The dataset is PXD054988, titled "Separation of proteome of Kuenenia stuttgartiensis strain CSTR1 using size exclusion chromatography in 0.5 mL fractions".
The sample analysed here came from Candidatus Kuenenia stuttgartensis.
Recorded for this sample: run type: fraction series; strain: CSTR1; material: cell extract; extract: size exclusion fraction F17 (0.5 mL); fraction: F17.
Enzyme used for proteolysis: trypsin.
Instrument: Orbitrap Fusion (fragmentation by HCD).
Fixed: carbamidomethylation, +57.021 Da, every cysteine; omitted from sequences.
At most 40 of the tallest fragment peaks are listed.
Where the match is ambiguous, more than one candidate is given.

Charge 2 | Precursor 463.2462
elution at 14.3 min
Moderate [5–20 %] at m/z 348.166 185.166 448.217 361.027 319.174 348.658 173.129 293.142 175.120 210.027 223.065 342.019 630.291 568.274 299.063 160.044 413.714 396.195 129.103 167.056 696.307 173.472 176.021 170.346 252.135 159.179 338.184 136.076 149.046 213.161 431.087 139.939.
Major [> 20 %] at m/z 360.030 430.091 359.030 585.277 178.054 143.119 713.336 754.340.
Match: VLQHEGSR
Match probability: 0.99
Also possible: none in contention
Modified residues: none | Bonds covered: 6 of 7 | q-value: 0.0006 | Source protein: Putative superoxide reductase (KsCSTR_48350, Q1PVQ5) | Location: 90-97 | Stretches of unproven order: G6-S7
Fragment assignments:
585.277 → y5
713.336 → y6
348.166 → y6-H2O++
185.166 → a2
448.217 → y4
319.174 → y3
348.658 → y6-NH3++
293.142 → y5++
175.120 → y1
413.714 → y7++
696.307 → y6-NH3
213.161 → b2